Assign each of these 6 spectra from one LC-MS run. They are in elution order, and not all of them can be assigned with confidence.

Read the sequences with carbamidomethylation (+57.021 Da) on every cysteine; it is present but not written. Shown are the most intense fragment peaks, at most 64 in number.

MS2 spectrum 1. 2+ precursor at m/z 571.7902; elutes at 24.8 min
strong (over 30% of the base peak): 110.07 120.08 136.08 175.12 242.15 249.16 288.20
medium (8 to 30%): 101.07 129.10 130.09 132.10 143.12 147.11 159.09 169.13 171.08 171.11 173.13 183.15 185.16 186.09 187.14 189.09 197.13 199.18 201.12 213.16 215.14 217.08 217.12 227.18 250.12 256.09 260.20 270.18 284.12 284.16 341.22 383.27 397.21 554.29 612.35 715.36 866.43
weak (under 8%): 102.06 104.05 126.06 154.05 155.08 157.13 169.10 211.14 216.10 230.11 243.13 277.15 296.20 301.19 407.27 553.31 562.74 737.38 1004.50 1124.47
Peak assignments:
- y1, 147.11
- y2, 260.20
- y3, 407.27
- y6, 737.38
- y7, 866.43
- b2, 277.15
- y1-H2O, 129.10
- y1-NH3, 130.09
- a2, 249.16
- imm Q, 101.07
- imm E, 102.06
- imm F, 120.08
- imm Y, 136.08
Assignment: YLEDSQFLK
Probability correct: 0.80
Alternatives: none found

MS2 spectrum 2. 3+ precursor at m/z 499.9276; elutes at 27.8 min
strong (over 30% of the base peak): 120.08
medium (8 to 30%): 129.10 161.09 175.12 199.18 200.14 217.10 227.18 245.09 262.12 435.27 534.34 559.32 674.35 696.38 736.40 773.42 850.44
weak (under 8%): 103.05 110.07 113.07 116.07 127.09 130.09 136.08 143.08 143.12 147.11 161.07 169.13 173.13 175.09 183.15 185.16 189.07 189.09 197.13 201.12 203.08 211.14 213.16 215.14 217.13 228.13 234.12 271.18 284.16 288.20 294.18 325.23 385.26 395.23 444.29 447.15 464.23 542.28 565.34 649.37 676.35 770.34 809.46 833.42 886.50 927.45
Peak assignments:
- y1, 175.12
- y2, 288.20
- y5, 676.35
- y8, 927.45
- y8²⁺, 464.23
- y10²⁺, 542.28
- b2, 189.07
- y2-NH3, 271.18
- a2, 161.07
- imm H, 110.07
Assignment: GMLLGVGGHMQELR
Probability correct: 0.80
Alternatives: none found

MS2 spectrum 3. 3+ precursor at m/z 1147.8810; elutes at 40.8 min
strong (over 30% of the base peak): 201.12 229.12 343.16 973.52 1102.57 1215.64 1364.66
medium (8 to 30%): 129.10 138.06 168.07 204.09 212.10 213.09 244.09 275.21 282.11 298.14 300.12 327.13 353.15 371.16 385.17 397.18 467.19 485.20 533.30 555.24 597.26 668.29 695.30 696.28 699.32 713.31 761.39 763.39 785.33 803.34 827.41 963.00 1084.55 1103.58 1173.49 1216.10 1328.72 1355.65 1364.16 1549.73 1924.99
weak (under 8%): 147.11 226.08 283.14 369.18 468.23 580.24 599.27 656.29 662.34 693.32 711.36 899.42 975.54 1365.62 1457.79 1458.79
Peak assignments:
- y1, 147.11
- y2, 275.21
- y4, 533.30
- y5, 662.34
- y6, 763.39
- y8, 973.52
- y9, 1102.57
- y10, 1215.64
- y11, 1328.72
- y12, 1457.79
- y17, 1924.99
- y17²⁺, 963.00
- y25²⁺, 1364.16
- b2, 229.12
- b3, 343.16
- b5, 555.24
- b7, 713.31
- y1-H2O, 129.10
- y9-H2O, 1084.55
- y25-NH3²⁺, 1355.65
- b7-H2O, 695.30
- b7-NH3, 696.28
- a2, 201.12
- internal NP, 212.10
- internal PD, 213.09
- internal EN-H2O, 226.08
- internal EN, 244.09
- internal PDS-H2O, 282.11
- internal PNA, 283.14
- internal PAE, 298.14
- internal PDS, 300.12
- internal NPD, 327.13
- internal APAE, 369.18
- internal PDSA, 371.16
- internal PAES, 385.17
- internal PNAN, 397.18
- internal PNANAE, 597.26
- internal PLTEEE, 699.32
- y25²⁺ iso1, 1364.66
- y12 iso1, 1458.79
Assignment: VENPDSAPAESSTTEPNANAEILEPLTEEEKK picked at isotope +2
Probability correct: 0.90
Alternatives: none found
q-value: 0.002 | Protein match: Probable ATP-dependent RNA helicase DHR1 (ECM16, Q04217) | Position in protein: 41-72 | Protein's organism: Saccharomyces cerevisiae

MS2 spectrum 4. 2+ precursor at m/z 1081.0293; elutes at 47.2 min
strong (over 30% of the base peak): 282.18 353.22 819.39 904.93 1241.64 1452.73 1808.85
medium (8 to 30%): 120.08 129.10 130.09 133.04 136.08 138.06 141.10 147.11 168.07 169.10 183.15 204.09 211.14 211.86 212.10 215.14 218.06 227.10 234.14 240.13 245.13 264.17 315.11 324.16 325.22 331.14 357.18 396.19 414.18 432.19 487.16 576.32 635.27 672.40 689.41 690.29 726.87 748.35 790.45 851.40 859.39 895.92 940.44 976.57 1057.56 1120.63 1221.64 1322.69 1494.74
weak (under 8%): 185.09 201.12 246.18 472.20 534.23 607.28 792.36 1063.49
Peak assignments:
- y1, 147.11
- y2, 234.14
- y6, 672.40
- y10, 1057.56
- y12, 1241.64
- y14, 1452.73
- y14²⁺, 726.87
- b2, 218.06
- b3, 331.14
- b4, 432.19
- y1-H2O, 129.10
- y1-NH3, 130.09
- b4-H2O, 414.18
- b6-H2O, 690.29
- internal PNPS, 396.19
- imm F, 120.08
- imm C(cam), 133.04
Assignment: GCLTFEPNPSPNSSPDLLSK picked at isotope +1
Probability correct: 0.90
Alternatives: none found
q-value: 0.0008 | Protein match: Sphingoid long chain base kinase 4 (LCB4, Q12246) | Position in protein: 442-461 | Protein's organism: Saccharomyces cerevisiae

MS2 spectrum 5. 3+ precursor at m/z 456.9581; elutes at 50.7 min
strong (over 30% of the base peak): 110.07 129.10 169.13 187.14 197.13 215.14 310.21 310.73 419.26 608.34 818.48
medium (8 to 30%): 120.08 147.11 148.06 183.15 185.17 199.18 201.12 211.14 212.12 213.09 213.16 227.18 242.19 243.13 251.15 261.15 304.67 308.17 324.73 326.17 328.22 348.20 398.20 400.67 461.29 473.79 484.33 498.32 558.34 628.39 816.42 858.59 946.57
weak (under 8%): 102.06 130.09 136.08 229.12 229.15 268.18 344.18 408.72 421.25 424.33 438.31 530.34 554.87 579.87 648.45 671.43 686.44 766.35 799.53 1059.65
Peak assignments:
- y1, 148.06
- y2, 261.15
- y3, 398.20
- y5, 608.34
- y5²⁺, 304.67
- y7, 818.48
- y8, 946.57
- y8²⁺, 473.79
- y9, 1059.65
- y10²⁺, 579.87
- y11²⁺, 628.39
- y11³⁺, 419.26
- b2, 211.14
- b3, 310.21
- b6, 648.45
- b6²⁺, 324.73
- b8, 858.59
- b10²⁺, 554.87
- y2-H2O, 243.13
- a2, 183.15
- internal PLH, 348.20
- internal PVIK, 438.31
- internal LPLH, 461.29
- internal PLPLH, 558.34
- internal PLPLHL, 671.43
- imm E, 102.06
- imm H, 110.07
Assignment: LPVIKPLPLHLE
Probability correct: 0.99
Alternatives: none found
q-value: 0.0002 | Protein match: C-1-tetrahydrofolate synthase, mitochondrial (MIS1, P09440) | Position in protein: 330-341 | Protein's organism: Saccharomyces cerevisiae | Peptide ends: one end was not made by the enzyme

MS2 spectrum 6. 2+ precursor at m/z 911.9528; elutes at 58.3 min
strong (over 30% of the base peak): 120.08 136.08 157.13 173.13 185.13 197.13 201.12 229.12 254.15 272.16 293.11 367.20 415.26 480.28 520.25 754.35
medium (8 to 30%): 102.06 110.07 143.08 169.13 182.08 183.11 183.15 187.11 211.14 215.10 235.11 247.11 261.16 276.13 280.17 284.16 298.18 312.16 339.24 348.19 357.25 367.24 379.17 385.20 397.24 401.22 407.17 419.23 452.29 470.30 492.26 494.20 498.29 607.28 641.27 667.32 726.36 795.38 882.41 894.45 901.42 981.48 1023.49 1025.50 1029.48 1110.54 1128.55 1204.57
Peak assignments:
- y1, 182.08
- y10, 1204.57
- b2, 185.13
- b3, 272.16
- b10, 1025.50
- y2-H2O, 293.11
- b3-H2O, 254.15
- b4-H2O, 367.24
- a2, 157.13
- internal SIF, 348.19
- internal PDGH, 407.17
- internal PDGHI, 520.25
- internal PDGHIF, 667.32
- imm E, 102.06
- imm H, 110.07
- imm F, 120.08
- imm Y, 136.08
Assignment: ALSIFSPDGHIFQVEY
Probability correct: 0.70
Alternatives: none found

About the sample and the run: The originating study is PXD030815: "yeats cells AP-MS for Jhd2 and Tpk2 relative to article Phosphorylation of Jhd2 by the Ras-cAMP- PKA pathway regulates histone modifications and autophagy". In terms of species, the sample is from Saccharomyces cerevisiae. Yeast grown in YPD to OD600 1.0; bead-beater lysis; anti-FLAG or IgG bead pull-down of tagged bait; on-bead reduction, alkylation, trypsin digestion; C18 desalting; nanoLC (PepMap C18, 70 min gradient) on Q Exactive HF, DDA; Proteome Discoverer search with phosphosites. Experimental condition: material: affinity-purified protein complexes from cell lysate; medium: YPD rich medium; time: grown to OD600 1.0; extract: anti-FLAG or IgG bead affinity purification, on-bead trypsin digest. The protease here was trypsin. Which instrument and fragmentation? Q Exactive HF and HCD.